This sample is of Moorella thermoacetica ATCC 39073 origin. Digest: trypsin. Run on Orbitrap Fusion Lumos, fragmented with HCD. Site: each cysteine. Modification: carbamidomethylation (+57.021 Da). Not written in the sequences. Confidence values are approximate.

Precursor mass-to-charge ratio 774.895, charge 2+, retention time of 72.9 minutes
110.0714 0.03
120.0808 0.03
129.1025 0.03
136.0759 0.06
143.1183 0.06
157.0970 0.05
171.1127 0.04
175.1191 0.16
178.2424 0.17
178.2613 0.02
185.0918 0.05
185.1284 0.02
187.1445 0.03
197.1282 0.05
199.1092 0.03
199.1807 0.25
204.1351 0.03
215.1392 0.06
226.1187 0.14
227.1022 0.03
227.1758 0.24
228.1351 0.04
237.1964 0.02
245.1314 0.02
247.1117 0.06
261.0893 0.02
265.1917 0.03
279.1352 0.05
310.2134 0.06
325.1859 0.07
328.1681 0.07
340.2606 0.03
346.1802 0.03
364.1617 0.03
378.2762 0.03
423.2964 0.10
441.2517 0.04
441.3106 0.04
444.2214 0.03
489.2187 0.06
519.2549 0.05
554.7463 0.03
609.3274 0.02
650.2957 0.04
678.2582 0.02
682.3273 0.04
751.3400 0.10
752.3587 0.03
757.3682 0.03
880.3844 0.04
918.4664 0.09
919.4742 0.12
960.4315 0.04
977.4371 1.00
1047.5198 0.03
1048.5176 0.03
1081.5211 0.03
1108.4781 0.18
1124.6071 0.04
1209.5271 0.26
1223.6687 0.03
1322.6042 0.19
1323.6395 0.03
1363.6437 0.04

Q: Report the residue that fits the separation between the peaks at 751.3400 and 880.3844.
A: A residue mass of 129.0426, that of glutamate (E), matches the observed gap of 129.0444.

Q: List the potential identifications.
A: LILTMPETMSQER
Confidence in the match: 0.99
Next best: n/a

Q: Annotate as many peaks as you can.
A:
ion	m/z
y8+	977.4371
y10+	1209.5271
a2+	199.1807
b2+	227.1758
y11+	1322.6042
y9+	1108.4781
y1+	175.1191
y6+	751.3400
b4-H2O+	423.2964
internal-LTM-H2O	328.1681
internal-LT	215.1392
y8++	489.2187
y4+	519.2549
internal-LT-H2O	197.1282
y7+	880.3844
y5+	650.2957
b4+	441.3106
b3+	340.2606
internal-PE	227.1022
internal-LTM	346.1802
internal-LT-CO	187.1445
internal-PE-CO	199.1092
y9++	554.7463